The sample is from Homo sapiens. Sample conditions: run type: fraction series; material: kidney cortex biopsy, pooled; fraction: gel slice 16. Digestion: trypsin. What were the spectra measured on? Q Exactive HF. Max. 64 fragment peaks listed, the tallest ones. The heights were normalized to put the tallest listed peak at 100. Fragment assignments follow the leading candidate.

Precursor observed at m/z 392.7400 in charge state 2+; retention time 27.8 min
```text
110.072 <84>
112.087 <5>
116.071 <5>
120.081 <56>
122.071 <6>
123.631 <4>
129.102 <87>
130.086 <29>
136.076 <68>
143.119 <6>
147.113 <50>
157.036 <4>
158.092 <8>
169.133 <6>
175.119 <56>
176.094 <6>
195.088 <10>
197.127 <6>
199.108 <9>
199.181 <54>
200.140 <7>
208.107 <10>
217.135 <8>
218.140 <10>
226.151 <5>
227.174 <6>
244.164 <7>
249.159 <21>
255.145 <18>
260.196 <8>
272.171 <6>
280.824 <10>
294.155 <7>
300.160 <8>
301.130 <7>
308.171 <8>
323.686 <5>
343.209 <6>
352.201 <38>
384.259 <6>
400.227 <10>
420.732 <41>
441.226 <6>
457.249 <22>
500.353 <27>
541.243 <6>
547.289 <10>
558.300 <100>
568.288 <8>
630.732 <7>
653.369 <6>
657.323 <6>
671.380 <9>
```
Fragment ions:
175.119 y1 +R
272.171 y2 +P
343.209 y3 +A
457.249 y4 +N
558.300 y5 +T
671.380 y6 +L
227.174 b2 +LL
158.092 y1-NH3
255.145 y2-NH3
653.369 y6-H2O
199.181 a2
112.087 imm R-NH3
Best candidate: LLTNAPR (confidence 0.90)
Modified residues: none; Elemental formula: C34H61N11O10; Calculated monoisotopic mass: 783.4603 Da; Matched intensity: 29%; Backbone bonds with an ion: 6 of 6; Protein's organism: Homo sapiens; Order not shown by the fragments: none